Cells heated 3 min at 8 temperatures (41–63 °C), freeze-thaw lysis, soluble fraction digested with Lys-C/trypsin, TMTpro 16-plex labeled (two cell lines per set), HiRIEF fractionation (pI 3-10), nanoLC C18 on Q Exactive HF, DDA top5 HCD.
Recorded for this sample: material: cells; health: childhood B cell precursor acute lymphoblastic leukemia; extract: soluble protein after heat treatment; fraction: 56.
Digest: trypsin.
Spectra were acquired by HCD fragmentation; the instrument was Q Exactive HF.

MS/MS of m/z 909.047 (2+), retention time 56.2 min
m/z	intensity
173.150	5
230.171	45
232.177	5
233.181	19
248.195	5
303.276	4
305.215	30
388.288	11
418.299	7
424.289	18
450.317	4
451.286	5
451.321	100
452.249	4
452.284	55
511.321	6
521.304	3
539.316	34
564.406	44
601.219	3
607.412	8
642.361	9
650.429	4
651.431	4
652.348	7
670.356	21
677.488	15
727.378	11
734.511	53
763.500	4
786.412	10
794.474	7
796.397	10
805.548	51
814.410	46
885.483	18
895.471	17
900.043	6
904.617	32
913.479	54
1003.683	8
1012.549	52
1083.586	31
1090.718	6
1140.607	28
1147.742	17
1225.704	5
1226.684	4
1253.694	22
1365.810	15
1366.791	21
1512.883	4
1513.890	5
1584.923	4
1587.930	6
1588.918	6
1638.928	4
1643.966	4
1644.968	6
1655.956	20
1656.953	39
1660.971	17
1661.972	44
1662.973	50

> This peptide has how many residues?
12 amino acid residues.

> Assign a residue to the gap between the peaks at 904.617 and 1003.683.
Subtraction gives 99.066, which matches the residue mass of valine (V) (99.068).

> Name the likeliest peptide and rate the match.
1. [TMTpro]-FSMGSVVAGLLK[TMTpro] [99%]

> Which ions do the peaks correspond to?
tag ion at 305.22 | a1 at 424.29 | y1 at 451.32 | b1 at 452.28 | a2 at 511.32 | b2-18 at 521.30 | b2 at 539.32 | y2 at 564.41 | a3 at 642.36 | b3-18 at 652.35 | b3 at 670.36 | y3 at 677.49 | b4 at 727.38 | y4 at 734.51 | a5 at 786.41 | b5-18 at 796.40 | y5 at 805.55 | b5 at 814.41 | a6 at 885.48 | b6-18 at 895.47 | precursor-18^2 at 900.04 | y6 at 904.62 | b6 at 913.48 | y7 at 1003.68 | b7 at 1012.55 | b8 at 1083.59 | y8 at 1090.72 | b9 at 1140.61 | y9 at 1147.74 | a10 at 1225.70 | b10 at 1253.69 | y11 at 1365.81

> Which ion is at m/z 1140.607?
The m/z 1140.607 peak is b9, meaning the first 9 residues (FSMGSVVAG), charge 1+.

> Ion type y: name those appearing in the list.
y1, y2, y3, y4, y5, y6, y7, y8, y9 and y11.